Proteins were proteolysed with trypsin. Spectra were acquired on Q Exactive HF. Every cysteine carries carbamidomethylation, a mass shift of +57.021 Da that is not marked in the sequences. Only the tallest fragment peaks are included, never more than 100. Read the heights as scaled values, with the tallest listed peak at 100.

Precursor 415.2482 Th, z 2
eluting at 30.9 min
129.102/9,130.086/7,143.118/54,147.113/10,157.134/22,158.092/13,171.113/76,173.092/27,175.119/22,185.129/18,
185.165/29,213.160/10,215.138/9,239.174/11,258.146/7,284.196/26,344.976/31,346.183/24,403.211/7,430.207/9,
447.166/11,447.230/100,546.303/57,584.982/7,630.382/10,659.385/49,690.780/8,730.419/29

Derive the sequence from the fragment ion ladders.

The neutral mass of the precursor (m/z 415.2482, 2+) is 828.482 Da.

y series, C-terminal end first, starting from the mass of water plus a proton (19.018):
y1 175.119: +156.101 = R
y? 346.183: +171.064 = a gap that fits G + N (order open)
y? 447.230: +101.047 = T
y? 546.303: +99.073 = V
y? 659.385: +113.082 = L/I
y? 730.419: +71.034 = A
Intact peptide (MH+) less the final y ion: 99.07 = V

From a start of one proton (1.007), the b ions read from the N-terminal end:
b2 171.113: +170.106 = a gap that fits A + V, or G + L/I (order open)
b3 284.196: +113.083 = L/I

Result: VALVT<gap 171.064>R, incomplete where a mass is shown. Any L could be I.

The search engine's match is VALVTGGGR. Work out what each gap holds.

171.064 = GGG (calculated 171.064)
The peptide's calculated mass is 828.482 Da.

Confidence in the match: 99%
Ion assignments: a2 at 143.118; int. AL-CO at 157.134; y1-NH3 at 158.092; b2 at 171.113; y1 at 175.119; int. AL at 185.129; int. LV-CO at 185.165; int. LV at 213.160; int. VTG at 258.146; b3 at 284.196; y4 at 346.183; y5-NH3 at 430.207; y5 at 447.230; y6 at 546.303; y7 at 659.385; y8 at 730.419